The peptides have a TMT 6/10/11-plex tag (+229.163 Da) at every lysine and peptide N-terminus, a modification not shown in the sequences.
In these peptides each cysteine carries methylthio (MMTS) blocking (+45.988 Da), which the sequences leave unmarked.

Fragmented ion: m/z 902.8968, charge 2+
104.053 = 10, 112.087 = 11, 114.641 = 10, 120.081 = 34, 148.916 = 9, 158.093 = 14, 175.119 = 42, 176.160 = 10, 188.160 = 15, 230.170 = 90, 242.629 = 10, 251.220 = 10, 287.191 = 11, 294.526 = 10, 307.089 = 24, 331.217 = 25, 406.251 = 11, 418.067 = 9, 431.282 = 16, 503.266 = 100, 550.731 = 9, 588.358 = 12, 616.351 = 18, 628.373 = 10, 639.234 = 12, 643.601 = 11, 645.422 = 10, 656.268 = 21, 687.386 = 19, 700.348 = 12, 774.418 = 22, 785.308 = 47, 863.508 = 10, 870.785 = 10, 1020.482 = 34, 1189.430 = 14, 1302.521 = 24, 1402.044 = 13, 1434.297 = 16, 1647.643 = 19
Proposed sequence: TGDIASMDEQGFCR (99%)
Formula: C70[13C]4H118N19[15N]O26S3
Matched intensity: 71%
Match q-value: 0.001
Precursor neutral mass: 1803.779 Da
Order taken from the database: G2-D3, M7-D8, Q10-C13
Fragment ions: 104.053 (M immonium), 112.087 (R-NH3 immonium), 120.081 (F immonium), 158.093 (y1-NH3), 175.119 (y1), 230.170 (intact tag), 307.089 (y2-NH3), 331.217 (b1), 503.266 (b3), 588.358 (a4), 616.351 (b4), 639.234 (y5-NH3), 656.268 (y5), 687.386 (b5), 774.418 (b6), 785.308 (y6), 1020.482 (b8), 1189.430 (y10), 1302.521 (y11)

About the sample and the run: The sample was taken from Oryctolagus cuniculus. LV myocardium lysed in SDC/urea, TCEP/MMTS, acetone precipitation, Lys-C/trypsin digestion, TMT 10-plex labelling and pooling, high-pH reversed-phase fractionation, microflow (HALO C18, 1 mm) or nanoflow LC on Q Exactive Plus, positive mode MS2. Experimental condition: strain: New Zealand White; material: left ventricular myocardium; tmt channels: daunorubicin-treated and saline control, 3 animals each. The protease here was trypsin. Spectra were acquired by HCD fragmentation.